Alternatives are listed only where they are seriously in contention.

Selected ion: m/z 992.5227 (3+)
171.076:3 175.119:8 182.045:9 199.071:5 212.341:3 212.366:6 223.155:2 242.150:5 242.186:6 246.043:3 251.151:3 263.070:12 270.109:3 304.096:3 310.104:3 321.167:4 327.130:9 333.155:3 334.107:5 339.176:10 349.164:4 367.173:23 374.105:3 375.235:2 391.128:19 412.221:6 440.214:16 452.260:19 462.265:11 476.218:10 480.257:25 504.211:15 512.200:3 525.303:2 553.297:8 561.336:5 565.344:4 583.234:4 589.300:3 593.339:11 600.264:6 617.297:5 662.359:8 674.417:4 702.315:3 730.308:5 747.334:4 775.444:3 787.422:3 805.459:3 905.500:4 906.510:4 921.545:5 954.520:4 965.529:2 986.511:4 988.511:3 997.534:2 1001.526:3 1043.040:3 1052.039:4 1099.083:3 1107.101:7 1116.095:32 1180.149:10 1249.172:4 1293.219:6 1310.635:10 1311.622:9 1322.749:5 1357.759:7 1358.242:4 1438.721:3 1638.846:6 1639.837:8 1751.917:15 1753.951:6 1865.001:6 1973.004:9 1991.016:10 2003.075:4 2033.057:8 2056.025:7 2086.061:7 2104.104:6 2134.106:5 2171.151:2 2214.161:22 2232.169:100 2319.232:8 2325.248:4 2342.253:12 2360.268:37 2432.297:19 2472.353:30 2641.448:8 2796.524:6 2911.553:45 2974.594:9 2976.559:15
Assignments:
175.119: y1
339.176: a4
349.164: b4-H2O
367.173: b4
375.235: y3
452.260: a5
462.265: y4
480.257: b5
561.336: y5
565.344: a6
593.339: b6
674.417: y6
986.511: precursor-H2O^3
1310.635: b13-NH3
2319.232: y22-CH4SO
2432.297: y23-CH4SO
Peptide call: AGTHILCIKDM(+15.99)AGLLKPTACTM(+15.99)LVSSLR (65%) / AGTHILCIKDM(+15.99)AGLLKP(+15.99)TACTMLVSSLR (20%)
The peaks do not settle the modification site.
Precursor neutral mass: 2974.546 Da

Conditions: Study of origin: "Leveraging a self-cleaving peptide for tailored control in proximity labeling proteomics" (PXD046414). The sample derives from Homo sapiens. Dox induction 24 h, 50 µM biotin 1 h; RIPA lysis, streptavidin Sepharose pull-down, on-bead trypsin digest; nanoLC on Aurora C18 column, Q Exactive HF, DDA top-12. Recorded for this sample: material: cells; extract: streptavidin pull-down of biotinylated proteins. The proteins underwent trypsin digestion. Acquisition instrument: Q Exactive HF. The peak lists were processed by MaxQuant, which moves fragments of known charge to their 1+ m/z.